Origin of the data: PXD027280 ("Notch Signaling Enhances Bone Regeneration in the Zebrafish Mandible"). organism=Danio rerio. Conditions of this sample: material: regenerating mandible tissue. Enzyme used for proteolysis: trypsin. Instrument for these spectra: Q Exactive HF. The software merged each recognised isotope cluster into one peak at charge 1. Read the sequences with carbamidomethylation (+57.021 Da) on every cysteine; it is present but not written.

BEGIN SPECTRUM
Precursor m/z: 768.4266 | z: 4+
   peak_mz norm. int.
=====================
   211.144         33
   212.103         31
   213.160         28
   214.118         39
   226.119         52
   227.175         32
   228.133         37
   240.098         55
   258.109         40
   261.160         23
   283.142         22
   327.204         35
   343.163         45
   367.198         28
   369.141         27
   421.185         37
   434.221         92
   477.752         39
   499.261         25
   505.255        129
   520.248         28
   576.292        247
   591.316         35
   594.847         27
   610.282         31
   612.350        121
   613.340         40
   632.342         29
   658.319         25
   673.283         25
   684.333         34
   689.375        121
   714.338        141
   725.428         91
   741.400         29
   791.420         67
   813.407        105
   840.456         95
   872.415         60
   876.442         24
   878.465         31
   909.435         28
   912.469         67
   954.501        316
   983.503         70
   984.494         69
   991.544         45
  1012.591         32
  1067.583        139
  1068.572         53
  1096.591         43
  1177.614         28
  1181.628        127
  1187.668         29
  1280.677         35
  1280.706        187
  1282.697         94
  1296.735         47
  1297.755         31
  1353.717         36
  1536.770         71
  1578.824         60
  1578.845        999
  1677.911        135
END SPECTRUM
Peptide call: RDQVILDNINVLVPQGSLLAVVGHVGCGK (0.99)
Modified residues: only the fixed ones
Elemental formula: C134H228N40O40S
Theoretical neutral mass: 3069.6757 Da
Intensity explained: 64%
Bond coverage: 19 of 28
Protein match: ATP-binding cassette sub-family C member 3 isoform X1 (abcc3, A0A8M3AXY3)
Organism: Danio rerio
Stretches of unproven order: R1-V4, G16-L18, G23-H24, G26-K29
Matched peaks: {"421.185": "y4", "520.248": "y5", "714.338": "y7", "813.407": "y8", "912.469": "y9", "983.503": "y10", "1096.591": "y11", "1353.717": "y14", "741.400": "y15++", "1578.845": "y16", "1677.911": "y17", "499.261": "b4", "612.350": "b5", "725.428": "b6", "840.456": "b7", "954.501": "b8", "477.752": "b8++", "1067.583": "b9", "1181.628": "b10", "591.316": "b10++", "1280.706": "b11", "632.342": "b11-NH3++", "213.160": "VI internal", "214.118": "NV internal", "226.119": "PQ internal", "227.175": "IL internal", "228.133": "QV internal", "283.142": "PQG internal", "327.204": "INV internal", "343.163": "DQV internal"}